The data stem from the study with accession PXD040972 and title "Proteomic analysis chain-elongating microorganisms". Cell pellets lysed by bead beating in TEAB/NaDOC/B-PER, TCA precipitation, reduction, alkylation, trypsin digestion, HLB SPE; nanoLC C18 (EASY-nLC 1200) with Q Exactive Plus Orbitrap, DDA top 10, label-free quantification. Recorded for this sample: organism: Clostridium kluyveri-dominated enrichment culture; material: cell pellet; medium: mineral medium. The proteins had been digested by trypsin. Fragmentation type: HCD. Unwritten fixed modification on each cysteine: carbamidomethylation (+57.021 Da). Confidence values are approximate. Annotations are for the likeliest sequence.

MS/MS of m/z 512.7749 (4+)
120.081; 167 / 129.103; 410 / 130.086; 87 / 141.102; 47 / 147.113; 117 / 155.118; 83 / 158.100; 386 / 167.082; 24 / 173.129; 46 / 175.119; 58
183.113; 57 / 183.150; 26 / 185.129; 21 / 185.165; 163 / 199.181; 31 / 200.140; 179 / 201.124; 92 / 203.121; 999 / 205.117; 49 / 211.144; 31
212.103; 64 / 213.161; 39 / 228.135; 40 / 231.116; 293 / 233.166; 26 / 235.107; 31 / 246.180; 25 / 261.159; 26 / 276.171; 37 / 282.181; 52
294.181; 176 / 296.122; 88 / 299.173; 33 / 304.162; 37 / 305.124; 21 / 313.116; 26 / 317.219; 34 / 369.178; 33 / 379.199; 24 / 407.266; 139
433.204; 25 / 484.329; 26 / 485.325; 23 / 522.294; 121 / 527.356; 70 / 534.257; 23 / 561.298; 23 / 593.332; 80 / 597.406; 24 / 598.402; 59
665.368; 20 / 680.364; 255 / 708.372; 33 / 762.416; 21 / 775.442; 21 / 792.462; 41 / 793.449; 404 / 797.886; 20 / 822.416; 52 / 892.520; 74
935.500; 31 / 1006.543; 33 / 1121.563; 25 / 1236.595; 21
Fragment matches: 120.08 = imm. F; 175.12 = y1; 185.17 = a2; 213.16 = b2; 304.16 = y2; 433.20 = y3; 561.30 = y4; 708.37 = y5; 797.89 = y13++; 822.42 = y6; 935.50 = y7; 1006.54 = y8; 1121.56 = y9; 1236.60 = y10
Likeliest peptide: VIIKPNFDDALNFKEER (0.90)
Monoisotopic mass: 2047.0738 Da | Mass error: -1.6 ppm | Matched intensity: 12% | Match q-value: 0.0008 | Observed mass: 2047.070 Da